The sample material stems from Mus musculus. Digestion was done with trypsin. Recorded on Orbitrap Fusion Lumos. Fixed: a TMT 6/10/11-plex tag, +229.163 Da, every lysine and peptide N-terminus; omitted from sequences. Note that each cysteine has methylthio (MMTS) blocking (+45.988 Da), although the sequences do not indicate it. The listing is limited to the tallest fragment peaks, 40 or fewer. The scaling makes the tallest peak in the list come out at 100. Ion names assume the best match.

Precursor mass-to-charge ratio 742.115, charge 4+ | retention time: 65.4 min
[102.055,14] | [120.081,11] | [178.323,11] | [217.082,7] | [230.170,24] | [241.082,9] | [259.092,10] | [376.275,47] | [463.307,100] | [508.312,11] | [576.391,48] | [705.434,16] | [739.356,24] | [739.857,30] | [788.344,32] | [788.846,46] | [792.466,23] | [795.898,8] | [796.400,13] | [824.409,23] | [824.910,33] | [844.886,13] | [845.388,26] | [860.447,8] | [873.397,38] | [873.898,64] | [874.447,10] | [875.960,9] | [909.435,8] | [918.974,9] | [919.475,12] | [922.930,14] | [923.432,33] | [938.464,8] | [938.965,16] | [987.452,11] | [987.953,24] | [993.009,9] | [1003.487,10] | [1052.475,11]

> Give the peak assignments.
immonium E = 102.055, SE internal = 217.082, whole tag = 230.170, EE-H2O internal = 241.082, EE internal = 259.092, y1 = 376.275, y2 = 463.307, b5^2 = 508.312, y3 = 576.391, y4 = 705.434, b9-H3PO4^2 = 739.356, b9-H3PO4^2 isotope = 739.857, b9^2 = 788.344, b9^2 isotope = 788.846, y5 = 792.466, b10-H3PO4^2 = 795.898, b10-H3PO4^2 isotope = 796.400, b11-H3PO4^2 = 824.409, b11-H3PO4^2 isotope = 824.910, b10^2 = 844.886, b10^2 isotope = 845.388, b11^2 = 873.397, b11^2 isotope = 873.898, b12^2 = 922.930, b13-H3PO4^2 = 938.464, b13-H3PO4^2 isotope = 938.965, b13^2 = 987.452, b13^2 isotope = 987.953

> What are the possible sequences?
1. AIEKDS[Phospho]CEDIGVEEASELSK: confident

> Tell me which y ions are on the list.
y1, y2, y3, y4 and y5.

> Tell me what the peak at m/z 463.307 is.
The ion y2 accounts for m/z 463.307: the last 2 residues (SK), charge 1+.

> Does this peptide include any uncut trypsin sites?
Cleavage was missed after K4, for a total of 1.

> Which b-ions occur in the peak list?
b5, b9, b10, b11, b12 and b13.